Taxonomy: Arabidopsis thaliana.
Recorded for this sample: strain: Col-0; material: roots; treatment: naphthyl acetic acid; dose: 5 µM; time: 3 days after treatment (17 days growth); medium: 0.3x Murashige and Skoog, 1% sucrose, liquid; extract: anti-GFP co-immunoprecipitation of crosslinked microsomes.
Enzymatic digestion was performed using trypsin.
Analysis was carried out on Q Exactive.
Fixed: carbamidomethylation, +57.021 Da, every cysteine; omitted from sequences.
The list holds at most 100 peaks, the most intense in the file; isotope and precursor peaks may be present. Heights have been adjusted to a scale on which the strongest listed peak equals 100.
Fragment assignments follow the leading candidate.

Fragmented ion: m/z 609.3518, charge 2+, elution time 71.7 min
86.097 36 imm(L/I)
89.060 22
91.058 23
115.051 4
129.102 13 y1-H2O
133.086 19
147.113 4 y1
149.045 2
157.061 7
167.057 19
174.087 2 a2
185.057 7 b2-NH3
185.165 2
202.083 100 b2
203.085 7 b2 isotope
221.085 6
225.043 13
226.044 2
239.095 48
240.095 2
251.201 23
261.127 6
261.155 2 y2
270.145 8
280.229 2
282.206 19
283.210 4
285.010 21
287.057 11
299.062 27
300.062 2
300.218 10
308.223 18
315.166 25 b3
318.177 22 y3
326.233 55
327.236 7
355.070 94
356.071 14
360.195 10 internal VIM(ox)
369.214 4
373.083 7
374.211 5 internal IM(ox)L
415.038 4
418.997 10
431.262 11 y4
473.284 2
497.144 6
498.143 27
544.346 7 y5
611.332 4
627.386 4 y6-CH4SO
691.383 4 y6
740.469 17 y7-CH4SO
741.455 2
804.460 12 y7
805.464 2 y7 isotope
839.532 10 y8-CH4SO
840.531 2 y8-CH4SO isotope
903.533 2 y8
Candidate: SNIVIM(ox)LIGNK
Reliability: 99%
Next best: none in contention
Modified residues: oxidation on M6; Theoretical neutral mass: 1216.6849 Da; Matched intensity: 35%; Backbone bonds with an ion: 9 of 10; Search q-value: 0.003; Cleavage: one end was not made by the enzyme; Order not fixed by the main ion series: S1-N2